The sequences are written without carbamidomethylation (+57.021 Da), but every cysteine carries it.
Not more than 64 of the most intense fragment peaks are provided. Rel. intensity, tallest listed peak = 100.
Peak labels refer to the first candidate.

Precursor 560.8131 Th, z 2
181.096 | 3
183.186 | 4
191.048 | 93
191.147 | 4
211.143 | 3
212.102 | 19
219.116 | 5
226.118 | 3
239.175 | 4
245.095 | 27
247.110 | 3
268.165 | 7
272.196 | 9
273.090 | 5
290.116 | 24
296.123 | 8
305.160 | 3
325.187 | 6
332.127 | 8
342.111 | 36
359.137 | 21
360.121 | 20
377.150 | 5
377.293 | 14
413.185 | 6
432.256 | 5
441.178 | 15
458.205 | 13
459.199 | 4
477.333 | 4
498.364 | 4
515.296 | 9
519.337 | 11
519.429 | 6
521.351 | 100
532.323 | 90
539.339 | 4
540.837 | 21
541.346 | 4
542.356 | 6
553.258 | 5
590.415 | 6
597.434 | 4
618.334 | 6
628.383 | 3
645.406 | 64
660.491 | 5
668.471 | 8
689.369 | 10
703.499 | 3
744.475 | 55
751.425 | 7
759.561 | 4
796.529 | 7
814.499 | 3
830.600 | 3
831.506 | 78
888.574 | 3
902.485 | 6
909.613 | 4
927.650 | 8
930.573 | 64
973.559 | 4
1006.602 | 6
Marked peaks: b1 (191.048), internal LP (211.143), b2-CH4SO (226.118), b2 (290.116), y2-NH3 (305.160), b3-H2O (359.137), b3 (377.150), b4-H2O (458.205), y4-NH3 (515.296), y4 (532.323), y5-NH3 (628.383), y5 (645.406), y6 (744.475), y7 (831.506), y8 (930.573)
Likeliest peptide: [+43.0058]-M[+15.9949]VSVLPIFR (99%)
Precursor mass error: +0.5 ppm | Protein's organism: Homo sapiens | Residues the ladder does not order: P6-R9

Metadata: This sample is of Homo sapiens origin. Experimental condition: strain: BT-474; material: cultured breast cancer cells; extract: full proteome, hydrophilic strong anion exchange fractionation; fraction: 3. Protease: trypsin. Fragmentation = HCD.